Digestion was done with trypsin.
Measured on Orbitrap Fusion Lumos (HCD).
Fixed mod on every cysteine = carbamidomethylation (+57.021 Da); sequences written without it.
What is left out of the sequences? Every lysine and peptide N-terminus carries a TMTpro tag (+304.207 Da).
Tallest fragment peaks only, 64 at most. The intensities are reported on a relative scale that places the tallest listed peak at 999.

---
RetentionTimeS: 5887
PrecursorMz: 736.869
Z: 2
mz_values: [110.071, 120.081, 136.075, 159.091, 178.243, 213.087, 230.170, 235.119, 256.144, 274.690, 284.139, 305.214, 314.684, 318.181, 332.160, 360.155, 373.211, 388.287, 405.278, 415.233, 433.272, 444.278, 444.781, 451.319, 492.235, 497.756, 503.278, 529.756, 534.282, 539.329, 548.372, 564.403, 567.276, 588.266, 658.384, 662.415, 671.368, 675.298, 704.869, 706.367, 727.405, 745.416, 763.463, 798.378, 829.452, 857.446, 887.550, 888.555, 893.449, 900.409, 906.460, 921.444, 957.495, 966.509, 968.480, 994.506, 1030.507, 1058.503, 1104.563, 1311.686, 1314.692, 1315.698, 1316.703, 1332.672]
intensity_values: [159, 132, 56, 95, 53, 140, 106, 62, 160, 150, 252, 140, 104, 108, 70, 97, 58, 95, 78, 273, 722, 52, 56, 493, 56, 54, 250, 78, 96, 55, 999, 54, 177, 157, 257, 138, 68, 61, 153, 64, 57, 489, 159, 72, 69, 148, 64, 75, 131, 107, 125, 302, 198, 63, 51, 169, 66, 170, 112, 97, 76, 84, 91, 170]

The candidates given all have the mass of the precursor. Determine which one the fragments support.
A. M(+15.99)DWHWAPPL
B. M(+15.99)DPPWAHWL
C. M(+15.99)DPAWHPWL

C, peptide M(+15.99)DPAWHPWL. Matched b and y ion counts: 2 for A, 3 for B and 7 for C.

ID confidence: good
Peak assignments: 110.071: Imm-H, 159.091: Imm-W, 305.214: intact tag, 318.181: y2, 415.233: y3, 503.278: b2-CH4SO, 529.756: b6++, 534.282: y4-H2O, 567.276: b2, 671.368: b4-CH4SO, 704.869: p-CH4SO++, 857.446: b5-CH4SO, 893.449: a5, 906.460: y7, 921.444: b5, 994.506: b6-CH4SO, 1030.507: a6, 1058.503: b6